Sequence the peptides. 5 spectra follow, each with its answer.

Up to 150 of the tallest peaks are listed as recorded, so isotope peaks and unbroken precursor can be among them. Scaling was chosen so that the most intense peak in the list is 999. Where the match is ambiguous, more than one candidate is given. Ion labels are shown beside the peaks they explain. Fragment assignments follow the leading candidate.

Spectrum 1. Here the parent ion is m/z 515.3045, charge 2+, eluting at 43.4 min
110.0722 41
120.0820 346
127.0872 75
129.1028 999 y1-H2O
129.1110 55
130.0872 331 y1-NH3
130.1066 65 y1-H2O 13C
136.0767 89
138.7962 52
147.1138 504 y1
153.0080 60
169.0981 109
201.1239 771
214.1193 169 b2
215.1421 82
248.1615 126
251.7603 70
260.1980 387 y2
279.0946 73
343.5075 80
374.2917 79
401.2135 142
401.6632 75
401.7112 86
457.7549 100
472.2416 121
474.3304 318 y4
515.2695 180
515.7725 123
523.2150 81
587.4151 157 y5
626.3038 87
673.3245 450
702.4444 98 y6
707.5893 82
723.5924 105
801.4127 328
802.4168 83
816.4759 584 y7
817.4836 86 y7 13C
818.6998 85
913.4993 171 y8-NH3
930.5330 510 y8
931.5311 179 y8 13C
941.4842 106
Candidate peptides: {"VNNDITLLK": "confident"}

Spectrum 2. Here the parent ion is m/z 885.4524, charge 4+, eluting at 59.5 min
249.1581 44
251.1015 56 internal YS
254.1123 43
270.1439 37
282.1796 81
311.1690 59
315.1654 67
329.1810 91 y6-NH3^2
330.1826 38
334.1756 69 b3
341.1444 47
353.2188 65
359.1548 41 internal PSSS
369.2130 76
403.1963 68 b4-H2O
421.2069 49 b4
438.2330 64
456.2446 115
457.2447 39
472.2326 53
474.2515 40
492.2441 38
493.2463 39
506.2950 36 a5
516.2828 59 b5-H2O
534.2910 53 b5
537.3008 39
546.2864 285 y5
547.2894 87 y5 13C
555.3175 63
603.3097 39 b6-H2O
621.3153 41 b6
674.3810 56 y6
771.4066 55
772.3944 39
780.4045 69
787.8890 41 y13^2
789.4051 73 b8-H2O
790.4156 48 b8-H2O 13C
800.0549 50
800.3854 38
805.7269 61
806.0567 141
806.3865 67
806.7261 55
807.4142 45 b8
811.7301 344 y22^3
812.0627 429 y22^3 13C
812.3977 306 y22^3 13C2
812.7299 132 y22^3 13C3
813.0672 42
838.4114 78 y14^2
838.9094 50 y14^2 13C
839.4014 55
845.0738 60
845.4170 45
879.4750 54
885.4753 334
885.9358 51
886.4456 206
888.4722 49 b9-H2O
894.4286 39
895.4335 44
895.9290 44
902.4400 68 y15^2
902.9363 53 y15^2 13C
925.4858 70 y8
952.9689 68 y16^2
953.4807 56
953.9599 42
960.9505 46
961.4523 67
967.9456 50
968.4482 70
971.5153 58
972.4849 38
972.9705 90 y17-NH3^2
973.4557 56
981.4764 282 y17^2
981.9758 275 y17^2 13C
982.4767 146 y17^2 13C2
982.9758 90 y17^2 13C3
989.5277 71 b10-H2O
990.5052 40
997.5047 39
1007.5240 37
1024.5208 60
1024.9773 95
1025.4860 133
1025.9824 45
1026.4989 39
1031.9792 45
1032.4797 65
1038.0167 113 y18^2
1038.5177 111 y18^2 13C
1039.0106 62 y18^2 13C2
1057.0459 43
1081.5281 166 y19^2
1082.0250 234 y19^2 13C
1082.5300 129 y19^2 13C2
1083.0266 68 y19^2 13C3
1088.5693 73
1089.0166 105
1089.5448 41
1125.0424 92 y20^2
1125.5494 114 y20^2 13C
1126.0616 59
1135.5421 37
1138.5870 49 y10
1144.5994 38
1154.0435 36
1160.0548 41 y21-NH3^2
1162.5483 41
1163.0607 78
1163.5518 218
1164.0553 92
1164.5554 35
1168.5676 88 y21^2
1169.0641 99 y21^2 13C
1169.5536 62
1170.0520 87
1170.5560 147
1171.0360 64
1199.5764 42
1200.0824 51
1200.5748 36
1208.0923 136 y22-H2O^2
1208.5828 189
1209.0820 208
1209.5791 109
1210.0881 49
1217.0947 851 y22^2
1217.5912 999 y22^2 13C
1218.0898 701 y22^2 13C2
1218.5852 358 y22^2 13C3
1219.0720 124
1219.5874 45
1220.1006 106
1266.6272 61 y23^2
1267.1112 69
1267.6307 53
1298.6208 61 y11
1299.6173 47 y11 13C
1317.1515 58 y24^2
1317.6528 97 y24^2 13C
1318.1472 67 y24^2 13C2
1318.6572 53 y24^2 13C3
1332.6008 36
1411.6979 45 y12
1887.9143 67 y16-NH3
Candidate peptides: {"GLYSLSSVVTVPSSSLGTQTYIC(cam)NVNHKPSNTK": "confident"}

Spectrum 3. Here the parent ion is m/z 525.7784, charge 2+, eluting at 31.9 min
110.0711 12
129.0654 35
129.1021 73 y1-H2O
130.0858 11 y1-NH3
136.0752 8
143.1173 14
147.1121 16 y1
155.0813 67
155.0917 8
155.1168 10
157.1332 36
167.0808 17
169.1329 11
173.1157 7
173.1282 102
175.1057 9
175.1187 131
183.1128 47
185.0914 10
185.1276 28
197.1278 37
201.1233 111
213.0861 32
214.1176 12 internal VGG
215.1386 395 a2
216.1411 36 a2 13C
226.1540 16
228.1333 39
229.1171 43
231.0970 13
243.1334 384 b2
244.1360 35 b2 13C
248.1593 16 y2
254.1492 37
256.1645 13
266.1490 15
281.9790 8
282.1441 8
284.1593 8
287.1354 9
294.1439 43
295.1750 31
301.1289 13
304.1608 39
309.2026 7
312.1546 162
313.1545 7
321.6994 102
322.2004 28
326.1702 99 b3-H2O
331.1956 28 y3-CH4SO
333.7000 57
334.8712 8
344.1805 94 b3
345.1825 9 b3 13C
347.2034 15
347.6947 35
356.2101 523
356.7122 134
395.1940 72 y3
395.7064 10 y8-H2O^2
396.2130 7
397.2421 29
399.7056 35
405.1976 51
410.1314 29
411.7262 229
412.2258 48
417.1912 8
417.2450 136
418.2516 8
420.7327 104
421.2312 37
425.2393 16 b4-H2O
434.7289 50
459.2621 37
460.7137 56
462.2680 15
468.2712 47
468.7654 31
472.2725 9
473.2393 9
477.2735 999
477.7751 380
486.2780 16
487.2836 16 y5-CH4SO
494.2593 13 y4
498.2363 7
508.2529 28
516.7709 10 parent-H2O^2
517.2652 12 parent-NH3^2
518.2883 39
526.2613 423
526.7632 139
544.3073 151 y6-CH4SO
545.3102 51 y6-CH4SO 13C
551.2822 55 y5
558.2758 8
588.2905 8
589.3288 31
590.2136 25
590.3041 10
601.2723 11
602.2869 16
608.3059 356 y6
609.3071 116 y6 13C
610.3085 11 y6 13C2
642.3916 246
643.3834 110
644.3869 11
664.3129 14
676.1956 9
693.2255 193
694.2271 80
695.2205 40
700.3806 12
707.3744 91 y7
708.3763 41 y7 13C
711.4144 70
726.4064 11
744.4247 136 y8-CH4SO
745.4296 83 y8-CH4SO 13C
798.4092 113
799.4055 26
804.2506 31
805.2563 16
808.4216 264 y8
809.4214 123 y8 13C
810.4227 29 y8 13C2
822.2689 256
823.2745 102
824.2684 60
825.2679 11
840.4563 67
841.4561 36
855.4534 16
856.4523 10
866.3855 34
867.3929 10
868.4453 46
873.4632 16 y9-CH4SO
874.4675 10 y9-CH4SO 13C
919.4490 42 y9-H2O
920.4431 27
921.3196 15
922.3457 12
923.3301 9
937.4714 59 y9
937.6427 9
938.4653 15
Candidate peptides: {"IETVGGVM(ox)TK": "confident"}
Protein's organism: Homo sapiens

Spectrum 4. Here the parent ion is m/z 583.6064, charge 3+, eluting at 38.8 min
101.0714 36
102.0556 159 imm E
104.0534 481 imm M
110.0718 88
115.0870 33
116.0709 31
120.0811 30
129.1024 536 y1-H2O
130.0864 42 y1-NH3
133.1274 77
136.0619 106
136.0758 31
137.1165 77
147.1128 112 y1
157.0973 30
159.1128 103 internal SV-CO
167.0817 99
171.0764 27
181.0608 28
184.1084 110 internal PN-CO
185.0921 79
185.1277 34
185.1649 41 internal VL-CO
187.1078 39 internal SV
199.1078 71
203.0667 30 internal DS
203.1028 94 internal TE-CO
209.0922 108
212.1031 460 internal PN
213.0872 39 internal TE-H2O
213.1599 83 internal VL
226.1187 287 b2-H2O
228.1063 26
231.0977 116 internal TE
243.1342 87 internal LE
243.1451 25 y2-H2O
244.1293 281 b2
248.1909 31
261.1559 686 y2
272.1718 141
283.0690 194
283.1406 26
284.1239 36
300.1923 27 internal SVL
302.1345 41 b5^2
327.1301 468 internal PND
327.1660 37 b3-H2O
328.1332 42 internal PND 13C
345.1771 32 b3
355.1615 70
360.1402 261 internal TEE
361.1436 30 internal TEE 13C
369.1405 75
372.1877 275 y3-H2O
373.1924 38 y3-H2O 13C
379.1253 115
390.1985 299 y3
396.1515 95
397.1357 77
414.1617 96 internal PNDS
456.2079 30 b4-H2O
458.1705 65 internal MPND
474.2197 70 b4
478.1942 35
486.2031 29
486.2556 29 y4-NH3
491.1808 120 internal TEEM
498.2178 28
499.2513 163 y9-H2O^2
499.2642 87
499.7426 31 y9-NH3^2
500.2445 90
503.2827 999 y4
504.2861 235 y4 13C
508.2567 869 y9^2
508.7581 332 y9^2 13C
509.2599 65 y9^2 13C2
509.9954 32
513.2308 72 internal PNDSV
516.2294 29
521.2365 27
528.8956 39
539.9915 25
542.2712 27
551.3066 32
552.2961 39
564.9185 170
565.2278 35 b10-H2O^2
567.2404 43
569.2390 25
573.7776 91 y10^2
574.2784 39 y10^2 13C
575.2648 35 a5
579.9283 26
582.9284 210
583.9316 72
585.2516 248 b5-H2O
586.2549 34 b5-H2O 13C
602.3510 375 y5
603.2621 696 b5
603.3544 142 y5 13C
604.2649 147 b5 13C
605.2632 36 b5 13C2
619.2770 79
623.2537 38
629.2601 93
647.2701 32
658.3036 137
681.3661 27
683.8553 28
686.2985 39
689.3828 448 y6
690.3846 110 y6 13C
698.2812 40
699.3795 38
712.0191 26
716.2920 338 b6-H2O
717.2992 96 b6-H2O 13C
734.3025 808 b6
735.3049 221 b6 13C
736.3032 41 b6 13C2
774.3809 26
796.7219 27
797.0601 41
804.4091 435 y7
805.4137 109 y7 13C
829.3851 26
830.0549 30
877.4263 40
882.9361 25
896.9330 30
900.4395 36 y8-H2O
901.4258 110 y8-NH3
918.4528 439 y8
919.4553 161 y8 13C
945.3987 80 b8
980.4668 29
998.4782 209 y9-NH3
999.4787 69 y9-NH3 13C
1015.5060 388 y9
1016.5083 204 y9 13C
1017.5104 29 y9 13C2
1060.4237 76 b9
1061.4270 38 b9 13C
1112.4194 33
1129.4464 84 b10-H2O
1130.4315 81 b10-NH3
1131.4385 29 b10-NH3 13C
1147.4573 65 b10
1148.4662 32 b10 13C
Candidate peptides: {"DKTEEMPNDSVLENK": "confident"}
Protein's organism: Homo sapiens

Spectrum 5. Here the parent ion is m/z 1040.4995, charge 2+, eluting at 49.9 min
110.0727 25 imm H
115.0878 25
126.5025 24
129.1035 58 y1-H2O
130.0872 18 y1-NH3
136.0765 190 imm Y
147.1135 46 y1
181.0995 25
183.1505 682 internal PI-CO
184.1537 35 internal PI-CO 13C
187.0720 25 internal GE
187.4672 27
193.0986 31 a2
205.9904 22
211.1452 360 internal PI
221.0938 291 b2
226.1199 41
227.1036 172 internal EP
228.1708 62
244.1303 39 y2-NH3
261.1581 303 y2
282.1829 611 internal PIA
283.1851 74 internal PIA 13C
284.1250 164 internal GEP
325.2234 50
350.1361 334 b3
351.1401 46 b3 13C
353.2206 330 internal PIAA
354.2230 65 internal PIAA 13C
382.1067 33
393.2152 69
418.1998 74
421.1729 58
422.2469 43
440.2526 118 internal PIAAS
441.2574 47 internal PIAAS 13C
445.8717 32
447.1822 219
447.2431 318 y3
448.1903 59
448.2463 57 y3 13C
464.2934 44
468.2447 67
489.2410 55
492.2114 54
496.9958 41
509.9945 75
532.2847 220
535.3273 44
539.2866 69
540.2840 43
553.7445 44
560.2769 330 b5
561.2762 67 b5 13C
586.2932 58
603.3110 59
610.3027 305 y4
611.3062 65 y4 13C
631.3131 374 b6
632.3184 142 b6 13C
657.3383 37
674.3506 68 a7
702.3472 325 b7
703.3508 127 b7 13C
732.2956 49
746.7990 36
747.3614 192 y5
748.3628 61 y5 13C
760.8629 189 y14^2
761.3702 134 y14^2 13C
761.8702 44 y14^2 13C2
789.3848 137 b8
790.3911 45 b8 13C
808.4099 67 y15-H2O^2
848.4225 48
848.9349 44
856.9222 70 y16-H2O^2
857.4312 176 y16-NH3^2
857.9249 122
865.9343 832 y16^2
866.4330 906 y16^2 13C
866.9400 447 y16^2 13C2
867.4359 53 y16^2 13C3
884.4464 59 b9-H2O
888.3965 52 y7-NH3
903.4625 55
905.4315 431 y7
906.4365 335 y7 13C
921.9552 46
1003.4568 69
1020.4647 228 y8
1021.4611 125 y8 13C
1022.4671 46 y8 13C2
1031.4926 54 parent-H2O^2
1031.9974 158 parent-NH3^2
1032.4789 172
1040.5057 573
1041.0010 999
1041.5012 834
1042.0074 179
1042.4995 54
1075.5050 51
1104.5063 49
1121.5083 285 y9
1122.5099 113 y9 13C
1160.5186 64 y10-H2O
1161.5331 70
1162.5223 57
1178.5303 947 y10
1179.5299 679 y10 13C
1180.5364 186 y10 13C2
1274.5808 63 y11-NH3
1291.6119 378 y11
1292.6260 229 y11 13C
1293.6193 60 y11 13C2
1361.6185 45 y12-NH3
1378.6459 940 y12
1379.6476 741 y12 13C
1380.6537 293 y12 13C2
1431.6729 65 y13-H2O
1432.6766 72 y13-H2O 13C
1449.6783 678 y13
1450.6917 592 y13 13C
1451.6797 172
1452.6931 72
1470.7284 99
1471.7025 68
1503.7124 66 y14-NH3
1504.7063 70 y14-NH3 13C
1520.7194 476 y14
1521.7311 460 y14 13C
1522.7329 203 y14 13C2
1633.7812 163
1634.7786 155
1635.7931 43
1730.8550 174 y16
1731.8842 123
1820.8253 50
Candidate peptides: {"YGEPIAASLGTDGTHYWNK": "confident"}
Protein's organism: Homo sapiens

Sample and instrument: The sample was obtained from Homo sapiens. MS2 fragmentation method: HCD.